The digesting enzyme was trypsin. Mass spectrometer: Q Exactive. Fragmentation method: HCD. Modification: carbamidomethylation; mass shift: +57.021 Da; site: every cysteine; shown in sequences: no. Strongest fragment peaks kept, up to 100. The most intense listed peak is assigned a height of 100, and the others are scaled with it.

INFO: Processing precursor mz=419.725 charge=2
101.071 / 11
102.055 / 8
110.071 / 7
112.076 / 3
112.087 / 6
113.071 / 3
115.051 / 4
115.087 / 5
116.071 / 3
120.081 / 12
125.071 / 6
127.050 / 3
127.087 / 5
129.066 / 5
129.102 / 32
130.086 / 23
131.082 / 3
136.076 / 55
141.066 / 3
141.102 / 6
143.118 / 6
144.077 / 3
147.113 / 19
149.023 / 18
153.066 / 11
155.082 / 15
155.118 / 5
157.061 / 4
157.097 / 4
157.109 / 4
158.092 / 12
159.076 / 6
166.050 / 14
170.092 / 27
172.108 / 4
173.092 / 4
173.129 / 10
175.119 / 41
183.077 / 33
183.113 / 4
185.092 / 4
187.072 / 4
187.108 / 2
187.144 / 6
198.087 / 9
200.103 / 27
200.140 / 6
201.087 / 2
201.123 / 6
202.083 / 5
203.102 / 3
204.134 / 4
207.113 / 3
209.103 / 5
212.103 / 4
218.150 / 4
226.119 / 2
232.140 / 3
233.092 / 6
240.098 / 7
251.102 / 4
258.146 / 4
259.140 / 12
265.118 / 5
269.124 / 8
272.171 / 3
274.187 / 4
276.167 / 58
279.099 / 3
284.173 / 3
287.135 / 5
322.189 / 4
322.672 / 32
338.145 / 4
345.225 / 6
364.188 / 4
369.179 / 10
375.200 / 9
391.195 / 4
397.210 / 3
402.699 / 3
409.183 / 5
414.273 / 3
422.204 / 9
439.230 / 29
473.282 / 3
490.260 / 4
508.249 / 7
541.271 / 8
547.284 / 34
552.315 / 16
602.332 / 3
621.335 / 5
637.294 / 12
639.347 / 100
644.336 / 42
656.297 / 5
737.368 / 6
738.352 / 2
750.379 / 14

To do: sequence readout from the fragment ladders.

Precursor neutral mass is 837.435 Da (m/z 419.725, charge state 2+).

y series (read from the C-terminus; start 19.018, water plus a proton):
y1 175.119: +156.101 = R
y2 276.167: +101.048 = T
y3 439.230: +163.063 = Y
y4 552.315: +113.085 = L/I
y5 639.347: +87.032 = S
Last y ion to MH+: 199.10 = possibly A + Q

Beginning at a proton (1.007), read the b ions from the N-terminus:
b2 200.103: +199.096 = possibly A + Q
b3 287.135: +87.032 = S

The steps fix [gap 199.096]SLYTR, where a mass stands for residues that they leave open. Leu and Ile weigh the same, so both are written L.

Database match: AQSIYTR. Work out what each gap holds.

AQ weighs 199.096, for the gap of 199.096.
Its calculated mass is 837.434 Da, and the precursor gives 837.435.

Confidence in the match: 98%
Assigned peaks: 101.071 -> Q immonium | 112.087 -> R-NH3 immonium | 136.076 -> Y immonium | 157.109 -> y(1)-H2O | 158.092 -> y(1)-NH3 | 172.108 -> a(2) | 173.129 -> int. SI-CO | 175.119 -> y(1) | 183.077 -> b(2)-NH3 | 183.113 -> int. SI-H2O | 200.103 -> b(2) | 201.123 -> int. SI | 259.140 -> a(3) | 265.118 -> int. YT | 269.124 -> b(3)-H2O | 276.167 -> y(2) | 287.135 -> b(3) | 364.188 -> int. SIY | 375.200 -> y(6)-H2O^2 | 422.204 -> y(3)-NH3 | 439.230 -> y(3) | 552.315 -> y(4) | 621.335 -> y(5)-H2O | 639.347 -> y(5) | 750.379 -> y(6)-NH3